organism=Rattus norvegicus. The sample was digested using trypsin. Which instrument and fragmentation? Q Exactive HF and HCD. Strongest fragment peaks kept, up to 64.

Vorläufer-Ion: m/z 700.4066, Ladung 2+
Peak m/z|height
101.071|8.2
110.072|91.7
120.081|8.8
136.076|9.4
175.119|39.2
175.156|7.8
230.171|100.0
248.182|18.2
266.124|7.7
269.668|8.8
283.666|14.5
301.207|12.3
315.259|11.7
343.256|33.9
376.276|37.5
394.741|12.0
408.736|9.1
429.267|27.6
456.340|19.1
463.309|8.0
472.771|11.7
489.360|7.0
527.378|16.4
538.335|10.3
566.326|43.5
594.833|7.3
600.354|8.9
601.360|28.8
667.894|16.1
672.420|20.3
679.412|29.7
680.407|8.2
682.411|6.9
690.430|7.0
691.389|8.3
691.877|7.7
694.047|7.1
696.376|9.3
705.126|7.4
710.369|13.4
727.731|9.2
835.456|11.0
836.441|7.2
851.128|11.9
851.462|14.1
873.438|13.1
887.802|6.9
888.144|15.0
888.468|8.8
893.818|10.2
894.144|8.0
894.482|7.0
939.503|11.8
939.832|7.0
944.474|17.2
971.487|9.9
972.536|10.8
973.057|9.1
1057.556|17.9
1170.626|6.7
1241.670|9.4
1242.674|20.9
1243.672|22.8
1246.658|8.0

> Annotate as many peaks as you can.
376.276: y(1)
463.309: y(2)
710.369: y(4)
873.438: y(5)
944.474: y(6)
1057.556: y(7)
343.256: b(1)
456.340: b(2)
527.378: b(3)
315.259: a(1)
136.076: Imm-Y
230.171: tag ion

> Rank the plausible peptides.
(tmt)-LLAYC(cam)SSK(tmt)
Confidence in the match: near certain, 99%

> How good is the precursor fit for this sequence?
The m/z should be 700.4046 in theory, so the error is +2.8 ppm.